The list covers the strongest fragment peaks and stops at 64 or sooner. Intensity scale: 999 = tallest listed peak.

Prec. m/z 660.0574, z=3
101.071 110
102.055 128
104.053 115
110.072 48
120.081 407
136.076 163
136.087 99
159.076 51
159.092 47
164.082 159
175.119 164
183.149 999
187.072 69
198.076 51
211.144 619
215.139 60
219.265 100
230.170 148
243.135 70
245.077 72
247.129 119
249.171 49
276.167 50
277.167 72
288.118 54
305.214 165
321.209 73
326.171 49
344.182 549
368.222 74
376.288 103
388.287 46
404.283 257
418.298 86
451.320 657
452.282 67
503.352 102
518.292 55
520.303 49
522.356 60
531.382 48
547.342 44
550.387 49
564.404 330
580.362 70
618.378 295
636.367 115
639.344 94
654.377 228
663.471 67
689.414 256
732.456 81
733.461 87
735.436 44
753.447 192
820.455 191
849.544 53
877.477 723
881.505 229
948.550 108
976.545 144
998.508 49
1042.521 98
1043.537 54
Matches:
1. [+304.2071]-FTTVQFTGEVLK[+304.2071] | 0.99
Mods: a TMTpro tag on the N-terminus and a TMTpro tag on K12 | Calculated monoisotopic mass: 1977.1432 Da | Error: +3.6 ppm | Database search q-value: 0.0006 | Neutral mass: 1977.150 Da
Explained peaks: 451.320 y1, 564.404 y2, 663.471 y3, 452.282 b1, 654.377 b3, 753.447 b4, 881.505 b5, 636.367 b3-H2O, 735.436 b4-H2O, 288.118 int(TGE), 101.071 imm(Q), 102.055 imm(E), 120.081 imm(F), 305.214 whole tag

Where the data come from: The sample is from Arabidopsis thaliana. Conditions of this sample: material: seedlings; medium: MS solid medium. Digestion enzyme: trypsin. Precursors were fragmented using HCD; instrument: Q Exactive HF.